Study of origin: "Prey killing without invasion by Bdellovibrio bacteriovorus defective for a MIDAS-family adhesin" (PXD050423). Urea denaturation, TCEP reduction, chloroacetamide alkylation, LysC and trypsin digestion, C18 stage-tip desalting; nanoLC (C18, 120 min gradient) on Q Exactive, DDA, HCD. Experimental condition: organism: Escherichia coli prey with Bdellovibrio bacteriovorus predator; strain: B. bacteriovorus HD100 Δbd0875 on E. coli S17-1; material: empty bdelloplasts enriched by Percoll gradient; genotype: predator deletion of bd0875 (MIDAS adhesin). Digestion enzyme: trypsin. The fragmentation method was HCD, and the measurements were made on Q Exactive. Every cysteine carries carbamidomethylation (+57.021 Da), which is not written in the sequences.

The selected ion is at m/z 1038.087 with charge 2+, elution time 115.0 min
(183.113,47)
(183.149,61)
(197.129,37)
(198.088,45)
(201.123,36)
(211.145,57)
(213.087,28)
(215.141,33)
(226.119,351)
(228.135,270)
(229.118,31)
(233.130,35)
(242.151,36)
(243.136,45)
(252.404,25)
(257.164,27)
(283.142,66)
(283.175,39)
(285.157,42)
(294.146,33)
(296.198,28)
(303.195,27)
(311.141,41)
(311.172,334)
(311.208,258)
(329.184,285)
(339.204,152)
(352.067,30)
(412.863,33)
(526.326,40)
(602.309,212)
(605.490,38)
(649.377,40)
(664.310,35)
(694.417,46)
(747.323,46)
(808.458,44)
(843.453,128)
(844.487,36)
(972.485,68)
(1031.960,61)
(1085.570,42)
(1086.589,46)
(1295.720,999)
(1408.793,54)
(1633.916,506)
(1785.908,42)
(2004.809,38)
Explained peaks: 1295.720 is y11+, 1633.916 is y15+, 226.119 is int(PGA), 311.172 is b3-H2O+, 329.184 is b3+, 228.135 is b2+, 602.309 is y5+, 339.204 is int(QLP), 843.453 is y7+, 183.149 is int(LP-CO), 211.145 is int(LP), 1408.793 is y12+, 694.417 is int(PLLEQL), 243.136 is int(LE), 808.458 is y15-H2O++, 1085.570 is y9+, 197.129 is int(TL-H2O), 242.151 is int(QL), 215.141 is int(TL)
Candidate: LNTLPGAIPLLEQLPIGCR 99%
Backbone bonds with an ion: 8 of 18 | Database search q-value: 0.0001 | Precursor neutral mass: 2074.159 Da | Residues the ladder does not order: L1-N2, P5-A7, P9-L10, L11-E12, Q13-L14, P15-R19